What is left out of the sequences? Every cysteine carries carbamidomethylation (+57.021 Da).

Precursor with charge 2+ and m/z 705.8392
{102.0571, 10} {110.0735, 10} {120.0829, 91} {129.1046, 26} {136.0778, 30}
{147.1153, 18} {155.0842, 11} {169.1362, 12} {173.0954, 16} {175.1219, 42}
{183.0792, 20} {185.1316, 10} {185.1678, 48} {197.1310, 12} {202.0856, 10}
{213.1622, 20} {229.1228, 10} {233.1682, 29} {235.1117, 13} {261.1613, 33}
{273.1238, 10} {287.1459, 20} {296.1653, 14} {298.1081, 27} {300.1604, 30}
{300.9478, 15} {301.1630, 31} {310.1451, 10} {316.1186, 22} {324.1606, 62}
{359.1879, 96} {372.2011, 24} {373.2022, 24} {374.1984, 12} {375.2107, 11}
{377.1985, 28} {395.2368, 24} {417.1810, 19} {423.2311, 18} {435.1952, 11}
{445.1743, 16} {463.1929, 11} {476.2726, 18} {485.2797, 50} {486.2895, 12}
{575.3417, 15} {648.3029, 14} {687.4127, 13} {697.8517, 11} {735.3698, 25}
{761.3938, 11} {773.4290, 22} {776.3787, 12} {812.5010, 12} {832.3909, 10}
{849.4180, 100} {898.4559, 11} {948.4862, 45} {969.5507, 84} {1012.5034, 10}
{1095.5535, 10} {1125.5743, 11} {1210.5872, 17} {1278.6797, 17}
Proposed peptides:
* EADFVNCVVW(ox)R: fairly confident, 90%
Mods: oxidation on W10
Chemical formula: C62H91N17O19S
Calculated mass: 1409.6398 Da
Precursor mass error: +17.0 ppm
Matched intensity: 41%
Observed mass: 1409.664 Da
Peak assignments: a1 102.0571, imm F 120.0829, a2 173.0954, y1 175.1219, b2-H2O 183.0792, b3-H2O 298.1081, b3 316.1186, y2-H2O 359.1879, y2 377.1985, a4 435.1952, b4-H2O 445.1743, b4 463.1929, y3 476.2726, y4 575.3417, y5 735.3698, y6-NH3 832.3909, y6 849.4180, y7 948.4862, y8 1095.5535, y9 1210.5872

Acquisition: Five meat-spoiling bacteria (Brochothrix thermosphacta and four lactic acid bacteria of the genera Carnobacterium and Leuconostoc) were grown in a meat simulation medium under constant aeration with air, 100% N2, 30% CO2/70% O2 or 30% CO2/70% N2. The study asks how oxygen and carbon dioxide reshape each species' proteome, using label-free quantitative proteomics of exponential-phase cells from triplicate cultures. Recorded for this sample: material: bacterial cells; medium: meat simulation medium; time: exponential growth phase. Digestion protease: trypsin. The instrument in this experiment was Q Exactive HF-X; ions were fragmented by HCD.